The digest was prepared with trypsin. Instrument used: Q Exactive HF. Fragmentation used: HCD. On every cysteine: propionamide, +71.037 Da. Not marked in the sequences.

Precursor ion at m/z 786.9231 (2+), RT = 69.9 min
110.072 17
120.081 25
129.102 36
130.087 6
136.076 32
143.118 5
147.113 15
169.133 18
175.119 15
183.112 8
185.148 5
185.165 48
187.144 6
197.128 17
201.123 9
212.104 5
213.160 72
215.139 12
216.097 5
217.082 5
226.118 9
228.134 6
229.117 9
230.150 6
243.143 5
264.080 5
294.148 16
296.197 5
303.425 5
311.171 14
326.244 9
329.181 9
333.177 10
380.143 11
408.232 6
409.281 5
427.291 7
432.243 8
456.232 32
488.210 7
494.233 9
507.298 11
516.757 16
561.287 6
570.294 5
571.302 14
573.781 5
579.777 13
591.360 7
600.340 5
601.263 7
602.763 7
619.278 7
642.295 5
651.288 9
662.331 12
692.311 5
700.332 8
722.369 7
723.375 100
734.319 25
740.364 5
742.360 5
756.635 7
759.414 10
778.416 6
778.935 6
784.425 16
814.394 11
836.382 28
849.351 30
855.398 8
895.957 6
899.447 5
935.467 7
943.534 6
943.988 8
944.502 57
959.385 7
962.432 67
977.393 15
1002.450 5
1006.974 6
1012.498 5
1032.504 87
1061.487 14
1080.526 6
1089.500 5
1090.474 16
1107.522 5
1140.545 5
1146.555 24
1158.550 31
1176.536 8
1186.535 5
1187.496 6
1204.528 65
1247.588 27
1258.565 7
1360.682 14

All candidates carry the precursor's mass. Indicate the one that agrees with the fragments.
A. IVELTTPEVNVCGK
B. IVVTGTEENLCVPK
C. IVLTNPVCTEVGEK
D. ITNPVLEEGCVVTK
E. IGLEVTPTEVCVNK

It is C, IVLTNPVCTEVGEK. b and y ions with a match: 3 for A, 3 for B, 15 for C, 4 for D and 1 for E.

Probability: 99%
Explained peaks: 1032.50 is y9; 213.16 is b2; 185.17 is a2; 129.10 is y1-H2O; 836.38 is y7; 1247.59 is y11; 1146.56 is y10; 516.76 is y9++; 147.11 is y1; 1360.68 is y12; 311.17 is internal NPV; 662.33 is y6; 333.18 is y3; 326.24 is b3; 329.18 is internal LTN; 700.33 is internal PVCTEV; 432.24 is y4; 601.26 is internal PVCTE; 427.29 is b4; 561.29 is y5; 130.09 is y1-NH3; 778.42 is p-NH3++; 573.78 is y10++; 409.28 is b4-H2O